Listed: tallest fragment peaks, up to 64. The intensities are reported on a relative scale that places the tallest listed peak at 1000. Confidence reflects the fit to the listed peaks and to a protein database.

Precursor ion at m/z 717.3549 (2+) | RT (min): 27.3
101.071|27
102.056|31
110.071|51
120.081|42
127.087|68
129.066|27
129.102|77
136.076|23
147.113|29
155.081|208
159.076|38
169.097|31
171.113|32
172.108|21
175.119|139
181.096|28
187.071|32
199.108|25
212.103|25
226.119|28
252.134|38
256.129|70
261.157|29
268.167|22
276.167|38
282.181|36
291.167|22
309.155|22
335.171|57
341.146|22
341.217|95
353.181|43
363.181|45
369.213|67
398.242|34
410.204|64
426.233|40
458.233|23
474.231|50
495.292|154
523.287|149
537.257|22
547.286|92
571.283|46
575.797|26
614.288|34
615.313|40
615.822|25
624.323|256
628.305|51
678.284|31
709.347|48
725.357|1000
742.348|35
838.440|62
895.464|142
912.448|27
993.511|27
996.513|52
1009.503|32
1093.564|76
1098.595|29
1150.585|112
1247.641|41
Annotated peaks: [(175.119, "y1 +R"), (474.231, "y4 +P(ox)GE"), (571.283, "y5 +P"), (628.305, "y6 +G"), (725.357, "y7 +P"), (363.181, "y7 2+"), (838.440, "y8 +L"), (895.464, "y9 +G"), (996.513, "y10 +T"), (1093.564, "y11 +P"), (547.286, "y11 2+"), (1150.585, "y12 +G"), (575.797, "y12 2+"), (1247.641, "y13 +P"), (624.323, "y13 2+"), (187.071, "b2 +GE"), (341.146, "b4 +PG"), (709.347, "b8"), (615.313, "y13-H2O 2+"), (159.076, "a2"), (256.129, "a3"), (127.087, "internal PG-CO"), (155.081, "internal PG"), (171.113, "internal GL"), (181.096, "internal PT-H2O"), (199.108, "internal PT"), (252.134, "internal PGP"), (268.167, "internal GLP"), (353.181, "internal PGPT"), (369.213, "internal PTGL"), (410.204, "internal PGPTG"), (523.287, "internal PGPTGL"), (102.056, "imm(E)")]
Candidate: GEPGPTGLPGPP(ox)GER
Confidence: 70%
Observed mass: 1432.695 Da

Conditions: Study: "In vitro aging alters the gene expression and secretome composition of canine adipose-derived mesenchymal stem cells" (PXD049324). Sample species: Canis lupus familiaris. Sample conditions: strain: adipose-derived mesenchymal stem cells; material: secretome (conditioned culture medium); health: healthy donor; medium: serum-free DMEM low glucose, 48 h; extract: TCA/deoxycholate protein precipitation, trypsin digest. The enzyme used for digestion was trypsin. MS used: Q Exactive Plus.